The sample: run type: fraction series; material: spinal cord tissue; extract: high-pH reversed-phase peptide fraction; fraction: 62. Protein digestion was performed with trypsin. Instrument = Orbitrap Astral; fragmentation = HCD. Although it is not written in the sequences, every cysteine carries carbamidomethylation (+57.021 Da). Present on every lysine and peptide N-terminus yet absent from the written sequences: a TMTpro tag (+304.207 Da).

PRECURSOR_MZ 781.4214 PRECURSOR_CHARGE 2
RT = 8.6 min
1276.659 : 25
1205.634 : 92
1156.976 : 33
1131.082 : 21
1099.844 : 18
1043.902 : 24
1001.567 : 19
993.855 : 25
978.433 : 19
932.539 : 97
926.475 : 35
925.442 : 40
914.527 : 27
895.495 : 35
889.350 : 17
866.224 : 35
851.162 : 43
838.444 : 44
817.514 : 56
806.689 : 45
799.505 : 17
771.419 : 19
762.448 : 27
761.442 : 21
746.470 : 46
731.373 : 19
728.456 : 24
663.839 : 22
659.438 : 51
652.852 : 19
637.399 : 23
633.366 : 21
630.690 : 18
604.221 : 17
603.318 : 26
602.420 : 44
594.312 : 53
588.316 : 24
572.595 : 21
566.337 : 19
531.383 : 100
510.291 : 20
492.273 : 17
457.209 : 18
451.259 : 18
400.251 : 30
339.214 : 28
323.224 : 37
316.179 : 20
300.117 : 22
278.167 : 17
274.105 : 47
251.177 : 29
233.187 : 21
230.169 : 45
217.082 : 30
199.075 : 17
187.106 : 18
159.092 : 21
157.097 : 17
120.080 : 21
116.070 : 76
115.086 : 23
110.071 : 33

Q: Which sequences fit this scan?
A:
#1 ILAGSADSEGVAAP [0.99]

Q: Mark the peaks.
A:
116.070 y1
187.106 y2
274.105 internal SAD
531.383 b2
602.420 b3
659.438 b4
728.456 b5-H2O
746.470 b5
799.505 b6-H2O
817.514 b6
914.527 b7-H2O
932.539 b7
1001.567 b8-H2O
1205.634 b10

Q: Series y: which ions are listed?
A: y1 and y2.

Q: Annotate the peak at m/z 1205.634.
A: You are looking at b10 at m/z 1205.634, which corresponds to the first 10 residues (ILAGSADSEG), charge 1+.